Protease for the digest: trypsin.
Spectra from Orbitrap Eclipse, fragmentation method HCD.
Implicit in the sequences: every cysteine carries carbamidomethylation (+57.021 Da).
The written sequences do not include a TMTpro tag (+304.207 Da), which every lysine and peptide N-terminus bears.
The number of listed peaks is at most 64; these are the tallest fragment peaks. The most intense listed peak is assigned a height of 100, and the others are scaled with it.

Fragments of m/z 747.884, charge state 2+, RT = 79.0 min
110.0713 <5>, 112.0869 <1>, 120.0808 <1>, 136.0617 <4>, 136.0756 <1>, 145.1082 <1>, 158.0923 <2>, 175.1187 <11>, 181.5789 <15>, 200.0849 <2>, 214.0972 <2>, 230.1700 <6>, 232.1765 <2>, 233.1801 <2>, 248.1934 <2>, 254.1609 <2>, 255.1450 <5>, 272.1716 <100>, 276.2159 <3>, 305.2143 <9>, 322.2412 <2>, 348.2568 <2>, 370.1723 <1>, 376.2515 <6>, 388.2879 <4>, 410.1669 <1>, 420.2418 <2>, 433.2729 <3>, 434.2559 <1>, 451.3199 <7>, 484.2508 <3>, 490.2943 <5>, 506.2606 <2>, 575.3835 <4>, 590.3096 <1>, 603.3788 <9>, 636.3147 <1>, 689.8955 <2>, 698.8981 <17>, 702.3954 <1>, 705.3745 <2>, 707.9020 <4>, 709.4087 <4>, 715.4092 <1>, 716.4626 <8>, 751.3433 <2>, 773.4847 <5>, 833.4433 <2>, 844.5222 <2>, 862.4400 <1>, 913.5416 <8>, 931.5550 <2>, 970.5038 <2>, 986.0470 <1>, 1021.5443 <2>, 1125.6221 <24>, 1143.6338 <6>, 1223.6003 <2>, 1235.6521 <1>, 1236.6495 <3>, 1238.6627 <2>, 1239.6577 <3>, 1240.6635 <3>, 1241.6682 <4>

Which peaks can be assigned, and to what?
175.12 is y1 +R, 272.17 is y2 +P, 484.25 is y4 +PD, 376.25 is b1 +A, 433.27 is b2 +G, 490.29 is b3 +G, 603.38 is b4 +L, 716.46 is b5 +L, 773.48 is b6 +G, 844.52 is b7 +A, 1223.60 is b10 +S(ph)PD, 158.09 is y1-NH3, 254.16 is y2-H2O, 255.15 is y2-NH3, 370.17 is y3-NH3, 1021.54 is y11-H3PO4, 913.54 is b8-H3PO4, 1125.62 is b10-H3PO4, 348.26 is a1, 575.38 is a4, 698.90 is precursor-H3PO4(2+), 112.09 is imm. R-NH3, 305.21 is whole tag

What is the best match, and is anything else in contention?
AGGLLGAS(ph)PDPR
Posterior probability: 99%

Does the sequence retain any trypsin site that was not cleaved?
No, none.